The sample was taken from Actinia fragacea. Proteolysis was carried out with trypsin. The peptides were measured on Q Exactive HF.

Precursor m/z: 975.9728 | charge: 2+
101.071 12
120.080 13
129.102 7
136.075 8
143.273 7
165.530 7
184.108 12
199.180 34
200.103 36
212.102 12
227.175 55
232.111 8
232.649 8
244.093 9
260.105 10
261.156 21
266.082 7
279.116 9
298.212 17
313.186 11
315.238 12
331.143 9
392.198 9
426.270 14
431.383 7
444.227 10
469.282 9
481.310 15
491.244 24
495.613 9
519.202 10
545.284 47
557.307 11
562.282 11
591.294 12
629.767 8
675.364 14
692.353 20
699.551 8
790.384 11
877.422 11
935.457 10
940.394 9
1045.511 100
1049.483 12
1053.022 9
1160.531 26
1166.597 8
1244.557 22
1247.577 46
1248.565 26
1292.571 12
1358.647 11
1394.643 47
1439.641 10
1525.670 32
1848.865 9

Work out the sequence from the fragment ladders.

The precursor's neutral mass is 1949.931 Da, given m/z 975.9728 and charge 2+.

y ladder, starting at 19.018 for water plus a proton, read from the C-terminus:
y2 261.156: +242.138 = a mass that would fit E + L/I, or K + N
y4 491.244: +230.088 = a mass that would fit E + T
y5 562.282: +71.038 = A
y6 675.364: +113.082 = L/I
y7 790.384: +115.020 = D
y8 877.422: +87.038 = S
y10 1045.511: +168.089 = a mass that would fit A + P
y11 1160.531: +115.020 = D
y12 1247.577: +87.046 = S
y13 1394.643: +147.066 = F
y14 1525.670: +131.027 = M
Difference between MH+ and the last y ion: 425.27 = an open gap

In the b series, reading runs from the N-terminus and begins at a proton (1.007):
b2 227.175: +226.168 = perhaps L/I + L/I
b3 298.212: +71.037 = A
b4 426.270: +128.058 = Q
b5 557.307: +131.037 = M

Together the steps give [226.168 Da]AQMFSD[168.089 Da]SDLA[230.088 Da][242.138 Da], with each open stretch written as its mass. Any L could be I.

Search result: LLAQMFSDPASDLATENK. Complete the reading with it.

Gap 226.168 -> LL (226.168)
Gap 168.089 -> PA (168.090)
Gap 230.088 -> TE (230.090)
Gap 242.138 -> NK (242.138)
Peptide mass: 1949.940 Da (calculated).

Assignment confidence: probable
What each peak is:
mz,ion
1045.511,y10
227.175,b2
1394.643,y13
1247.577,y12
200.103,int. AQ
199.180,a2
1525.670,y14
1160.531,y11
491.244,y4
261.156,y2
298.212,b3
426.270,b4
675.364,y6
120.080,F immonium
101.071,Q immonium
313.186,int. LAQ
557.307,b5
562.282,y5
790.384,y7
877.422,y8
444.227,int. LAQM
260.105,int. QM
331.143,int. AQM
244.093,int. EN
279.116,int. MF
232.111,int. QM-CO
129.102,y1-H2O